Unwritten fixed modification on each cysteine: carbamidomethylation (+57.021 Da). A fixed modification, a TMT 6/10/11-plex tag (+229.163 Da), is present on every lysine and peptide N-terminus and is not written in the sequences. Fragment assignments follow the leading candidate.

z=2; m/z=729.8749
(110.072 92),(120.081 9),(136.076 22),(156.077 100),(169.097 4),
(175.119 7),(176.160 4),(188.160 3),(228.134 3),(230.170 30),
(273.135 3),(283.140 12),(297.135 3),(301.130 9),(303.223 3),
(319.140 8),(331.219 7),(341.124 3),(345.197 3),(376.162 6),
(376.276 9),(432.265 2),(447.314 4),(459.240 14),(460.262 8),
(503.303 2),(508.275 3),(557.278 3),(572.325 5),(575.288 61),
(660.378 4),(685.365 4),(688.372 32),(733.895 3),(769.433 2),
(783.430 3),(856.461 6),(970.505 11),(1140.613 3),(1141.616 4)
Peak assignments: 156.08: y1, 110.07: imm H, 575.29: b3, 688.37: b4, 230.17: tag ion, 136.08: imm Y, 283.14: int(PAN), 970.51: b7, 301.13: y2-H2O, 319.14: y2, 460.26: b2, 331.22: b1, 376.16: y3, 856.46: b6, 169.10: int(PA), 660.38: a4, 303.22: a1, 557.28: b3-H2O, 1140.61: b9, 228.13: int(NL), 432.27: a2
Peptide call: TEDLPANLGYH 0.99
Molecular formula: C62[13C]4H100N15[15N]O21
Theoretical neutral mass: 1457.7353 Da
Precursor mass error: -0.1 ppm
Bond coverage: 9 of 10
Measured neutral mass: 1457.735 Da
Cleavage: one end was not made by the enzyme
Stretches of unproven order: P5-A6

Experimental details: Sample source (organism): Mus musculus. The protease used was trypsin. Fragmentation: HCD; instrument: Q Exactive.